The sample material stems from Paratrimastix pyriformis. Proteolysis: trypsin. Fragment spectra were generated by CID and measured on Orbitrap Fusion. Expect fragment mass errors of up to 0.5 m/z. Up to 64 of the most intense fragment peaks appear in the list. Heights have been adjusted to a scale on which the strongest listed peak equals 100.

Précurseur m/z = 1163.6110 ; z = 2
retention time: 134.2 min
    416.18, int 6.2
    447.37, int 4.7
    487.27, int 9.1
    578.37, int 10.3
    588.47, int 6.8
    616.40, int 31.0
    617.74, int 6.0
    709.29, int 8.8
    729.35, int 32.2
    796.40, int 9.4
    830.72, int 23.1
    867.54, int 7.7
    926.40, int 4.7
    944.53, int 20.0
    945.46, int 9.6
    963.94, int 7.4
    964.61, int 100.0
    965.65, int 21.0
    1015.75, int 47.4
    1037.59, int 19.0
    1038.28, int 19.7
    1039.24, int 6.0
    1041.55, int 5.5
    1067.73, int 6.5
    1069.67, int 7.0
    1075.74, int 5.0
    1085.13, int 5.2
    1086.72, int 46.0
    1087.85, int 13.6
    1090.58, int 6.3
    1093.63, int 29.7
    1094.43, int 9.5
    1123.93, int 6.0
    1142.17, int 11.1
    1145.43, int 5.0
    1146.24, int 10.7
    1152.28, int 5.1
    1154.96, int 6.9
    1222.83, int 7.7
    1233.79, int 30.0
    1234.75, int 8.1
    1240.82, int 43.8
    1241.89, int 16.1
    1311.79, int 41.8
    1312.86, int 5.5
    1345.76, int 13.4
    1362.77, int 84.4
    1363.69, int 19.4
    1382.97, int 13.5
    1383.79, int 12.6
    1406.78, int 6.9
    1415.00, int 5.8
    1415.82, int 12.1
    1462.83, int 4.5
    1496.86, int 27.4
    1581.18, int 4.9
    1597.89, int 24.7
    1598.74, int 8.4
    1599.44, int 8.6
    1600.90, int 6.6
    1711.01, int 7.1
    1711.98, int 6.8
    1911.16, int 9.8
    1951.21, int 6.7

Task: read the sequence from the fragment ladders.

Neutral precursor mass: 2325.207 Da, from m/z 1163.6110 at charge 2+.

In the y series, reading runs from the C-terminus and begins at water plus a proton (19.018):
y2 447.37: +428.35 = a gap, perhaps A + K(+229.16)
y3 578.37: +131.00 = M
y4 709.29: +130.92 = M
y5 796.40: +87.11 = S
y6 867.54: +71.14 = A
y7 964.61: +97.07 = P
y8 1093.63: +129.02 = E
y9 1240.82: +147.19 = F
y10 1311.79: +70.97 = A
y11 1382.97: +71.18 = A
y12 1496.86: +113.89 = N
y13 1597.89: +101.03 = T
y14 1711.01: +113.12 = L/I
y16 1911.16: +200.15 = a gap, perhaps A + E, or L/I + S, or T + V
Intact peptide (MH+) less the final y ion: 415.05 = a gap, perhaps W, or A + D, or E + G, or S + V, after taking off the terminal +229.16

Reading from the N-terminal end, the b series starts at a proton (1.007):
b? 416.18: +415.17 = a gap, perhaps W, or A + D, or E + G, or S + V, after taking off the terminal +229.16
b? 487.27: +71.09 = A
b? 616.40: +129.13 = E
b? 729.35: +112.95 = L/I
b? 830.72: +101.37 = T
b? 944.53: +113.81 = N
b? 1015.75: +71.22 = A
b? 1086.72: +70.97 = A
b? 1233.79: +147.07 = F
b? 1362.77: +128.98 = E
b? 1951.21: +588.44 = an unassigned stretch
From the end of the b ladder to the whole peptide (MH+, less water): 356.99 = K(+229.16)

From b 1951.21, y 447.37 and the neutral mass: 71.36 = A

That gives [gap 415.17]AELTNAAFEPASMMAK[TMT6plex]; these steps do not settle the rest. Any L could be I.

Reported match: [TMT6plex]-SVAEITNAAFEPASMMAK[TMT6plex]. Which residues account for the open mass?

[TMT6plex]-SV weighs 415.263, for the gap of 415.17.
Calculated mass 2325.211 Da; observed 2325.207 Da.

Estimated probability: 0.99
Explained peaks:
- 447.37: y2
- 578.37: y3
- 709.29: y4
- 796.40: y5
- 867.54: y6
- 964.61: y7
- 1093.63: y8
- 1240.82: y9
- 1311.79: y10
- 1382.97: y11
- 1496.86: y12
- 1597.89: y13
- 1711.01: y14
- 1911.16: y16
- 416.18: b2
- 487.27: b3
- 616.40: b4
- 729.35: b5
- 830.72: b6
- 944.53: b7
- 1015.75: b8
- 1086.72: b9
- 1233.79: b10
- 1362.77: b11
- 1951.21: b17
- 1075.74: y8-H2O
- 1222.83: y9-H2O
- 1069.67: b9-NH3
- 1345.76: b11-NH3
- 1600.90: b14-NH3
- 588.47: a4
- 1154.96: precursor-H2O^2
- 945.46: b7 M+1
- 965.65: y7 M+1
- 1087.85: b9 M+1
- 1094.43: y8 M+1
- 1234.75: b10 M+1
- 1241.89: y9 M+1
- 1312.86: y10 M+1
- 1363.69: b11 M+1
- 1383.79: y11 M+1
- 1598.74: y13 M+1
- 1711.98: y14 M+1